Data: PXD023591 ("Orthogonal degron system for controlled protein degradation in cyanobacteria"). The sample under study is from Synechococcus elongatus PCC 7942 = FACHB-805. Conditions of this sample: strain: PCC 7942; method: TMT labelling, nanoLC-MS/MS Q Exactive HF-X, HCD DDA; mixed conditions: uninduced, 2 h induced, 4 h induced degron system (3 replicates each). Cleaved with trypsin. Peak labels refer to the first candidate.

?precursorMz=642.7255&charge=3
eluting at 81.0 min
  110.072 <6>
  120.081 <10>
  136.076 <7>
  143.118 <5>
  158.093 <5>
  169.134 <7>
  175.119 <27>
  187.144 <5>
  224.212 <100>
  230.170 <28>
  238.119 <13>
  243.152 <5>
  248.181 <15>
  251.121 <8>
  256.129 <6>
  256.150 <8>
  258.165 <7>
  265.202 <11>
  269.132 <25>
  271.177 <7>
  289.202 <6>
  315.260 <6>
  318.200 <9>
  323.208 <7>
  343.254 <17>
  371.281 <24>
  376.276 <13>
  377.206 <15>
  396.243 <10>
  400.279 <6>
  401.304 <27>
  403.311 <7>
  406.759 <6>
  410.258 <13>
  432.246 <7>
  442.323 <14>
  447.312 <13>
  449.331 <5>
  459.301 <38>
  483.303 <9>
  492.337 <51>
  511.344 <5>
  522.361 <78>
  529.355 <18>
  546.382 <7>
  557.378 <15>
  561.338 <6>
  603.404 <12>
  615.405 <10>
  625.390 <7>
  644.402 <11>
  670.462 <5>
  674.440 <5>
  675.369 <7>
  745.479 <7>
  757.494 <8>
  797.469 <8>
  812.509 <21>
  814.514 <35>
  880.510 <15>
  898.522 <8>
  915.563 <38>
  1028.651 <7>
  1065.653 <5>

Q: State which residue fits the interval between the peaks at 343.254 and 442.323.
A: The residue matching the gap of 99.069 is valine (V), residue mass 99.068.

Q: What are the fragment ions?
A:
- 175.119: y1
- 557.378: y5
- 670.462: y6
- 757.494: y7
- 814.514: y8
- 915.563: y9
- 1028.651: y10
- 343.254: b1
- 442.323: b2
- 529.355: b3
- 797.469: b6
- 898.522: b7
- 158.093: y1-NH3
- 271.177: y2-NH3
- 511.344: b3-H2O
- 625.390: b4-H2O
- 880.510: b7-H2O
- 315.260: a1
- 238.119: int(PGT-H2O)
- 256.129: int(PGT)
- 230.170: tag ion

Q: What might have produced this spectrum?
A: [TMT6plex]-IVSNPGTITGSIGVILR (99%)